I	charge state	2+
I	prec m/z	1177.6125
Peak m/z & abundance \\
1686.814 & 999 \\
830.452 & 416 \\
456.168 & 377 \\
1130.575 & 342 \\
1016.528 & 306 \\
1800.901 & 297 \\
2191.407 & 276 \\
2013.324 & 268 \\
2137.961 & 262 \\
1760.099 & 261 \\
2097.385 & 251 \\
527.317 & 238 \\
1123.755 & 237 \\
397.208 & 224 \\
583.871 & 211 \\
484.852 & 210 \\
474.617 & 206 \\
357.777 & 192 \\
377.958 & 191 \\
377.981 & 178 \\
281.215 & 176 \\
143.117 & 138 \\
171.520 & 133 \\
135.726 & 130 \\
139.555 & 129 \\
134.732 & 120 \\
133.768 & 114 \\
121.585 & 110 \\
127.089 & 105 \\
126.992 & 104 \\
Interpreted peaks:
ion	m/z
y8+	830.452
y9+ +W	1016.528
y10+ +N	1130.575
y16+	1686.814
Interpretation: VEGVGIIGGEEAINWGLSGPMLR (low, 60%); or anything else (low, 40%)
Observed mass: 2353.210 Da

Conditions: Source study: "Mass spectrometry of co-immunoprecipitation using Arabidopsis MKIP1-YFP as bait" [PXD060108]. Source species: Arabidopsis thaliana. Co-immunoprecipitation with anti-YFP beads coupled to shotgun proteomics was used to identify proteins bound to the plastid protein MKIP1 in Arabidopsis lines expressing MKIP1-YFP, with untransformed wild-type (Col-0) plants as controls. Three independent experiments with multiple replicate plants were analysed separately. Conditions of this sample: strain: Col-0; extract: anti-YFP co-immunoprecipitate. The proteins had been digested by trypsin. Which instrument? Q Exactive. Note that fragments of known charge are reported as if singly charged.